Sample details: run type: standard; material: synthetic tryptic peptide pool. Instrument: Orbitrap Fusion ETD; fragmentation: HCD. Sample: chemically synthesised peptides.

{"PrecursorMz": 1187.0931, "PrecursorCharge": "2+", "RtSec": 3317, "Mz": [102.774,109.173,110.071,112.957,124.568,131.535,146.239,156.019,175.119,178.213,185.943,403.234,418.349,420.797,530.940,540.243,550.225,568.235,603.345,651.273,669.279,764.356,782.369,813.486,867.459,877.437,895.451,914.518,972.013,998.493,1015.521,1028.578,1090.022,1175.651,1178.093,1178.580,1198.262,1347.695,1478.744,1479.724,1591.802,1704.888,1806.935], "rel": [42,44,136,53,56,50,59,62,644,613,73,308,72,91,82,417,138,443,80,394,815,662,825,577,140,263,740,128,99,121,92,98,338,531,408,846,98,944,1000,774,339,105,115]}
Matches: {"DLDSHTLIMGDFNTPLSILDR": "secure, 99%"}
Modified residues: none | Precursor error: +1.4 ppm | Explained intensity: 86% | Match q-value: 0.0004 | Neutral mass: 2372.172 Da | Residues whose order the peaks leave open: D1-D3, G10-D11, P15-L16, S17-I18, L19-D20
Peaks accounted for: 110.071: immonium H, 175.119: y1, 403.234: y3, 540.243: a5, 550.225: b5-H2O, 568.235: b5, 603.345: y5, 651.273: b6-H2O, 669.279: b6, 764.356: b7-H2O, 782.369: b7, 813.486: y7, 867.459: a8, 877.437: b8-H2O, 895.451: b8, 914.518: y8, 972.013: y17^2+, 1015.521: y18^2+, 1028.578: y9, 1175.651: y10, 1178.093: prec-H2O^2+, 1178.580: prec-NH3^2+, 1347.695: y12, 1478.744: y13, 1479.724: y13 M+1, 1591.802: y14, 1704.888: y15